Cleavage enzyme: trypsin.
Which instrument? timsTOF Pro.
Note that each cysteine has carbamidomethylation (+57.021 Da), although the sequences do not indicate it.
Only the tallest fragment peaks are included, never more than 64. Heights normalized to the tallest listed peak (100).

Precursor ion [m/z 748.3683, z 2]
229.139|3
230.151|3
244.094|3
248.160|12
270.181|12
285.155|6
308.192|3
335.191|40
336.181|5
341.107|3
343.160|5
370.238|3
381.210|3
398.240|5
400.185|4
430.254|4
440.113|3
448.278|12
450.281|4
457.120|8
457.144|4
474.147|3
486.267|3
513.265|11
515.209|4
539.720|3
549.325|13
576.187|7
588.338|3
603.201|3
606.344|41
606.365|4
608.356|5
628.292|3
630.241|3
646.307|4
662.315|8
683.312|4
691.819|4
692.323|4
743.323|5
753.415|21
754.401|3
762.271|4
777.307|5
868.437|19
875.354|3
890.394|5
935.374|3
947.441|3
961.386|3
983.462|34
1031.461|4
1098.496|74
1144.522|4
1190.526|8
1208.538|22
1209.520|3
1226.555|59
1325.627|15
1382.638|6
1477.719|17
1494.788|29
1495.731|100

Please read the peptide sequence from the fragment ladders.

Precursor at m/z 748.3683 and 2+, hence neutral mass 1494.722 Da.

y ladder, read from the C-terminal end, beginning with water plus a proton (19.018):
y2 248.160: +229.142 = a gap consistent with K + T
y3 335.191: +87.031 = S
y4 448.278: +113.087 = L/I
y5 549.325: +101.047 = T
y6 606.344: +57.019 = G
y7 753.415: +147.071 = F
y8 868.437: +115.022 = D
y9 983.462: +115.025 = D
y10 1098.496: +115.034 = D
y11 1226.555: +128.059 = Q
y12 1325.627: +99.072 = V
y13 1382.638: +57.011 = G
Last y -> MH+ (whole peptide): 113.09 = L/I

Series: b; read from: N-terminus; start: a proton (1.007):
b(n) 270.181: +269.174 = a gap consistent with L/I + R
b(n) 398.240: +128.059 = Q
b(n) 513.265: +115.025 = D
b(n) 628.292: +115.027 = D
b(n) 743.323: +115.031 = D
b(n) 890.394: +147.071 = F

Sequence with mass gaps: LGVQDDDFGTLS<229.142>. Read L as L or I.

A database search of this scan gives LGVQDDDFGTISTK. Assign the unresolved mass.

TK accounts for the 229.142 gap (calc. 229.143).
Calculated mass 1494.720 Da; observed 1494.722 Da.

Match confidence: confident
Labelled peaks:
m/z 1495.731: parent
m/z 1098.496: y10
m/z 1226.555: y11
m/z 606.344: y6
m/z 335.191: y3
m/z 983.462: y9
m/z 1208.538: y11-H2O
m/z 753.415: y7
m/z 868.437: y8
m/z 1325.627: y12
m/z 549.325: y5
m/z 448.278: y4
m/z 270.181: b3
m/z 248.160: y2
m/z 513.265: b5
m/z 1382.638: y13
m/z 285.155: int. GVQ
m/z 398.240: b4
m/z 890.394: b8
m/z 343.160: int. VQD
m/z 743.323: b7
m/z 400.185: int. GVQD
m/z 692.323: y13++ isotope
m/z 683.312: y13-NH3++
m/z 1144.522: b11-NH3
m/z 691.819: y13++
m/z 628.292: b6
m/z 381.210: b4-NH3
m/z 588.338: y6-H2O
m/z 1209.520: y11-NH3
m/z 244.094: int. QD
m/z 230.151: y2-H2O
m/z 474.147: int. QDDD